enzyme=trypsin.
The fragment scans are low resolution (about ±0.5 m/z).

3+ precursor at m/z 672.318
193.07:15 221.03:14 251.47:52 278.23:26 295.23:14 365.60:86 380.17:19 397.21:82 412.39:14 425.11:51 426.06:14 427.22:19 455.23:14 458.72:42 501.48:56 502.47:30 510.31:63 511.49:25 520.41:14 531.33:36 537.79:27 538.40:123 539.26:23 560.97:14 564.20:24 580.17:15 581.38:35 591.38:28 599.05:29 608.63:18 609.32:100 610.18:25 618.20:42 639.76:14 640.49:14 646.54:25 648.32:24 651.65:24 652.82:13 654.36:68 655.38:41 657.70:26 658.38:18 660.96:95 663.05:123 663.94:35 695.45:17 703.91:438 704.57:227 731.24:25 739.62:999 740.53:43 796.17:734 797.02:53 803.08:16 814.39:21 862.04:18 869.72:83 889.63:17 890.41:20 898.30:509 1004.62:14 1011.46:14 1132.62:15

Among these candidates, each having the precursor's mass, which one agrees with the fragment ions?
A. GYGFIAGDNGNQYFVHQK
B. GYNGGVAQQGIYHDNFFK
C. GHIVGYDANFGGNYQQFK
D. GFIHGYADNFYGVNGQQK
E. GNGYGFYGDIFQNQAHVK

Selected: A, GYGFIAGDNGNQYFVHQK. The b and y ions that match come to 15 for A, 4 for B, 3 for C, 3 for D and 1 for E.

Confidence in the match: 99%
Ion assignments:
m/z 703.91: y12^2
m/z 739.62: y13^2 +A
m/z 796.17: y14^2 +I
m/z 869.72: y15^2 +F
m/z 898.30: y16^2 +G
m/z 278.23: b3 +GYG
m/z 425.11: b4 +F
m/z 538.40: b5 +I
m/z 609.32: b6 +A
m/z 591.38: b6-H2O
m/z 648.32: b7-H2O
m/z 397.21: a4
m/z 510.31: a5
m/z 426.06: b4 isotope
m/z 539.26: b5 isotope
m/z 610.18: b6 isotope